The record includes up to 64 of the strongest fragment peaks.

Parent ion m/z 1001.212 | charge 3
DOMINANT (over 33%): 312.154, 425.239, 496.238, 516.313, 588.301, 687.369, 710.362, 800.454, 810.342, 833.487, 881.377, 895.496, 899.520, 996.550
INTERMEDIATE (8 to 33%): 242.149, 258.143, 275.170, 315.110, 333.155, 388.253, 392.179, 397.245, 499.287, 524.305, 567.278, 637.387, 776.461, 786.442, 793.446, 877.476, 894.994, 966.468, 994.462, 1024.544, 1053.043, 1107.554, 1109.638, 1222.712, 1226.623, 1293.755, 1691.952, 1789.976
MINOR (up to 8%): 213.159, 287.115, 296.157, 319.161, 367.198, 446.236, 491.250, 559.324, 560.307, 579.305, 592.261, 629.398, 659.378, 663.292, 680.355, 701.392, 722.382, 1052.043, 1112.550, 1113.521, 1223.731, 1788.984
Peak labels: 275.170 [y2 +QK], 388.253 [y3 +L], 516.313 [y4 +Q], 629.398 [y5 +L], 776.461 [y6 +F], 833.487 [y7 +G], 996.550 [y8 +Y], 1109.638 [y9 +L], 1222.712 [y10 +L], 1293.755 [y11 +A], 1691.952 [y15], 1788.984 [y16 +P], 894.994 [y16²⁺], 1052.043 [y19²⁺ +PGC(+57.02)], 213.159 [b2 +IV], 524.305 [b5 +PVD], 637.387 [b6 +I], 800.454 [b7 +Y], 899.520 [b8 +V], 258.143 [y2-NH3], 499.287 [y4-NH3], 296.157 [int(PPT)], 312.154 [int(PVD)], 315.110 [int(PGC(+57.02))], 367.198 [int(PPTA)], 392.179 [int(DIY)], 425.239 [int(PVDI)], 446.236 [int(GFLQ)], 491.250 [int(VDIY)], 496.238 [int(PPTAE)], 567.278 [int(PPTAEA)], 588.301 [int(PVDIY)], 687.369 [int(PVDIYV)], 895.496 [y16²⁺+i], 1789.976 [y16+i]
Assignment: IVPVDIYVPGC(+57.02)PPTAEALLYGFLQLQK, confident
Mods: carbamidomethylation on C11
Intensity explained: 70%
Protein: NDUFS7 (MEDL_3861, A0A8S3PWV8)
Observed mass: 3000.614 Da
Order not fixed by the main ion series: I1-V2, P3-D5, P9-C11, P13-E16, Q26-K27

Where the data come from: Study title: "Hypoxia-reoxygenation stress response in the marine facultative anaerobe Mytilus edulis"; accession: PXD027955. The analysed material came from Mytilus edulis. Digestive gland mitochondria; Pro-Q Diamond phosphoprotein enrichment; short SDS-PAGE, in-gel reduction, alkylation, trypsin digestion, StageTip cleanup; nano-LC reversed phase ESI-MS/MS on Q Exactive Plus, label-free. Sample conditions: material: digestive gland mitochondria; extract: phosphoprotein enrichment; treatment: hypoxia-reoxygenation (10 min anoxia, 15 min reoxygenation). The protease used was trypsin.